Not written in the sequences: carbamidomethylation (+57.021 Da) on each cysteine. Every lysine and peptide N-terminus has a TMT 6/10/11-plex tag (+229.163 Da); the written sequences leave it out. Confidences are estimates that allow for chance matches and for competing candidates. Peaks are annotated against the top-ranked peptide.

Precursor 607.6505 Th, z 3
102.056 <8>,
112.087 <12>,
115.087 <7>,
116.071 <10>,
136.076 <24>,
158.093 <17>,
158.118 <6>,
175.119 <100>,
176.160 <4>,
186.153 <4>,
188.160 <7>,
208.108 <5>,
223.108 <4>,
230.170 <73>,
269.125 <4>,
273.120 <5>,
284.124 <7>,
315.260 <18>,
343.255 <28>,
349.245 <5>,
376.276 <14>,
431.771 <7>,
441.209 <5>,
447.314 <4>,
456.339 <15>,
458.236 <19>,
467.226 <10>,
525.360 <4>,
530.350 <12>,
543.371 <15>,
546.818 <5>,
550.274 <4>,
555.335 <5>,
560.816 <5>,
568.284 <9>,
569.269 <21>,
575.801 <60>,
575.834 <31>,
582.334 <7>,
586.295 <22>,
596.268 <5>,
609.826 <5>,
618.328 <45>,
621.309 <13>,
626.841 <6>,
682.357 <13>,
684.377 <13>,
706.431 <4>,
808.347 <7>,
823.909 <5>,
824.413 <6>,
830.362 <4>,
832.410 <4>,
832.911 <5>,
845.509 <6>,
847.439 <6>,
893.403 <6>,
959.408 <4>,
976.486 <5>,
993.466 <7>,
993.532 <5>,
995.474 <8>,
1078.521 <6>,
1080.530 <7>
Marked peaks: 102.056: Imm-E | 112.087: Imm-R-NH3 | 136.076: Imm-Y | 158.093: y1-NH3 | 175.119: y1 | 230.170: tag ion | 273.120: y2-NH3 | 284.124: internal-PAD | 315.260: a1 | 343.255: b1 | 431.771: b5^2 | 441.209: y4-NH3 | 456.339: b2 | 458.236: y4 | 525.360: b3-H2O | 543.371: b3 | 560.816: b7^2 | 568.284: y5-H2O | 569.269: y5-NH3 | 586.295: y5 | 618.328: b8^2 | 682.357: b9^2 | 706.431: b4 | 823.909: b12^2 | 824.413: b12^2 iso1 | 830.362: y7 | 845.509: b5-NH3 | 959.408: y8
Possible sequences: {"IISYREEDQPADR": "very strong, 99%"}
Calculated monoisotopic mass: 1819.9267 Da; Matched intensity: 61%; Observed mass: 1819.930 Da; Peptide ends: one end was not made by the enzyme; Stretches of unproven order: P10-D12

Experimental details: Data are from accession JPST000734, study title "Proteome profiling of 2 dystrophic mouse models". In terms of species, the sample is from Mus musculus. Enzymatic digestion was performed using trypsin. Run on Q Exactive, fragmented with HCD.